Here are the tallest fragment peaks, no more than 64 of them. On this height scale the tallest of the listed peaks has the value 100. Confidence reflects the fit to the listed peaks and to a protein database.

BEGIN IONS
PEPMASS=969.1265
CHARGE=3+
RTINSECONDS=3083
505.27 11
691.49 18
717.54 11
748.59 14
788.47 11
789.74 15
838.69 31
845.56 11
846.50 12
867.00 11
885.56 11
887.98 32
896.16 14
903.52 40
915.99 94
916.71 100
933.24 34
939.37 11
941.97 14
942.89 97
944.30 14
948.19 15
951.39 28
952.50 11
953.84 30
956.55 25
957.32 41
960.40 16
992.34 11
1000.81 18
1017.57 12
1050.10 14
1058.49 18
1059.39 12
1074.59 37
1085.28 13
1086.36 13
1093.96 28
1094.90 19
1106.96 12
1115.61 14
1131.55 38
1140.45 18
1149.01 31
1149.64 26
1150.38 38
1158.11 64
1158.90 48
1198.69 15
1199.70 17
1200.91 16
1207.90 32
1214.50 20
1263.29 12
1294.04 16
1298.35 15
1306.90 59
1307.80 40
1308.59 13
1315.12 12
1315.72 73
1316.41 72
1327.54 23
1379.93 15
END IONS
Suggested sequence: C[Carbamidomethyl]ISEVQANNVVLGQYVGNPDGE[Carbamidomethyl]GEATK
Confidence in the match: toss-up
Alternatives: C[Carbamidomethyl]ISEVQANNVVLGQYVGNPDGEGE[Carbamidomethyl]ATK (long shot); C[Carbamidomethyl]ISEVQANNVVLGQYVGNPD[Carbamidomethyl]GEGEATK (long shot)
Localization is not certain.
Precursor neutral mass: 2904.358 Da
Fragment ions, taking the likeliest candidate: 505.27 (y(5)); 691.49 (y(6)); 717.54 (b(6)); 788.47 (b(7)); 838.69 (b(15) 2+); 846.50 (y(16) 2+); 887.98 (b(16) 2+); 896.16 (y(17) 2+); 916.71 (b(17) 2+); 960.40 (y(9)); 1074.59 (y(10)); 1115.61 (b(10)); 1131.55 (y(11)); 1214.50 (b(11)); 1294.04 (b(24) 2+); 1327.54 (b(12))

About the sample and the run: The biological source of the sample is Homo sapiens. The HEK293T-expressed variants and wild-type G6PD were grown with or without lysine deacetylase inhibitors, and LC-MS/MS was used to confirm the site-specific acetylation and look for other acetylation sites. The sample: genotype: G6PD site-specific acetyl-lysine K89; extract: in-gel trypsin digest of G6PD band. For digestion, trypsin was used. Spectra were recorded on LTQ Orbitrap using CID fragmentation. Fragment tolerance: 0.5 m/z.